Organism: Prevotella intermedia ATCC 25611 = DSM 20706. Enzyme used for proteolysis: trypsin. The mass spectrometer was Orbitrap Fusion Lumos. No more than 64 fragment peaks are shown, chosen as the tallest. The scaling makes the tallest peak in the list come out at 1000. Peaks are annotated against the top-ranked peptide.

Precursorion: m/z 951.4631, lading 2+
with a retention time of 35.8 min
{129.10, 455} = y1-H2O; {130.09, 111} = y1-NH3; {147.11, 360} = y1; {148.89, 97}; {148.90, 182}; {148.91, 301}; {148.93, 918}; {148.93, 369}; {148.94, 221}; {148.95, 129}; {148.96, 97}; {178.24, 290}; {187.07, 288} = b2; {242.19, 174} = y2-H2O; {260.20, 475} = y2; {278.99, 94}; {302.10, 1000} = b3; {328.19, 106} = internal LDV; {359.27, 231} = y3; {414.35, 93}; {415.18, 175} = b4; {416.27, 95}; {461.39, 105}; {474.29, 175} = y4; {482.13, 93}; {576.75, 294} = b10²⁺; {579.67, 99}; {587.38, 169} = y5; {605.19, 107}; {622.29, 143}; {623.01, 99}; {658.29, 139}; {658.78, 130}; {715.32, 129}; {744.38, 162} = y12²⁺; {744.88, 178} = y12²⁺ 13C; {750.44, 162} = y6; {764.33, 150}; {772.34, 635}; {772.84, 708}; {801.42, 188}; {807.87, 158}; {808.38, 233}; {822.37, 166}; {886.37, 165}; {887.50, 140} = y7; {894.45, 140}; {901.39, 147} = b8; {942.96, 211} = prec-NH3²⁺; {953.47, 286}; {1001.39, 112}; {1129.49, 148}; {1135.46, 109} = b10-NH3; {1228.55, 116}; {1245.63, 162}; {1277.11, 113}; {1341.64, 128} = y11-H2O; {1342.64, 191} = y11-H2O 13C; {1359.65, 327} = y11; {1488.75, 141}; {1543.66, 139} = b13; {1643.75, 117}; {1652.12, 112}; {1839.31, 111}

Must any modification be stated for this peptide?
No modifications to list.

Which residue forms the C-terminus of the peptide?
Residue: lysine (K).

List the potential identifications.
DADLKDNENHYLDVIK
Confidence: almost certain
Also possible: none

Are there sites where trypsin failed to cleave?
1, C-terminal to K5.